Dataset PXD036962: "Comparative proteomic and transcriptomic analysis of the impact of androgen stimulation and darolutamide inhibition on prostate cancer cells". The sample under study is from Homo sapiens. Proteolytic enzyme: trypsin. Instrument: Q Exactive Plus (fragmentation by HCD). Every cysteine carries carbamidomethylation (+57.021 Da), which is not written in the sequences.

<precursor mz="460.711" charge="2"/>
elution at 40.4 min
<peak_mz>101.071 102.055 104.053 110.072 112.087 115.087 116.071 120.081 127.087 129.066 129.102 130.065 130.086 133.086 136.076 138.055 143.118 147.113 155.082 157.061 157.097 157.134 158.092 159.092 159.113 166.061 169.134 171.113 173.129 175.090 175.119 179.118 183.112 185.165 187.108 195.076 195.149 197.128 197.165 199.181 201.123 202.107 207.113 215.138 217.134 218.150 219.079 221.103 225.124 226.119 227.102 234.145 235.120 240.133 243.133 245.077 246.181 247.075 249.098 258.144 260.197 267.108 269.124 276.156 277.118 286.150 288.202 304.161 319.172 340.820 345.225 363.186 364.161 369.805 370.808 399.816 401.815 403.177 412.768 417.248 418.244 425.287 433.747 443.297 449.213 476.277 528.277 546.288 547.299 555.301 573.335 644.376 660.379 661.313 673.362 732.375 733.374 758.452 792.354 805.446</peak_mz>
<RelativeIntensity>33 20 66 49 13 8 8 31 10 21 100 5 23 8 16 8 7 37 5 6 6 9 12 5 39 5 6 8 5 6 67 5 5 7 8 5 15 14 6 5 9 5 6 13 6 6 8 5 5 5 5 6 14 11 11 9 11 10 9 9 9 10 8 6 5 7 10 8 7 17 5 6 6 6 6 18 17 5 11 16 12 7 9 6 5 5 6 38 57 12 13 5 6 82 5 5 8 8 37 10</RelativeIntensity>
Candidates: {"GAMDELER": "99%"}
PTMs: none
Elemental formula: C36H61N11O15S
Backbone bonds with an ion: 6 of 7
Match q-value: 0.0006
Species: Homo sapiens
Precursor neutral mass: 919.407 Da
Residues the ladder does not order: G1-A2
Matched peaks: 101.071 (a2), 102.055 (imm E), 104.053 (imm M), 112.087 (imm R-NH3), 129.066 (b2), 158.092 (y1-NH3), 175.119 (y1), 286.150 (y2-H2O), 304.161 (y2), 417.248 (y3), 528.277 (y4-H2O), 546.288 (y4), 661.313 (y5), 792.354 (y6)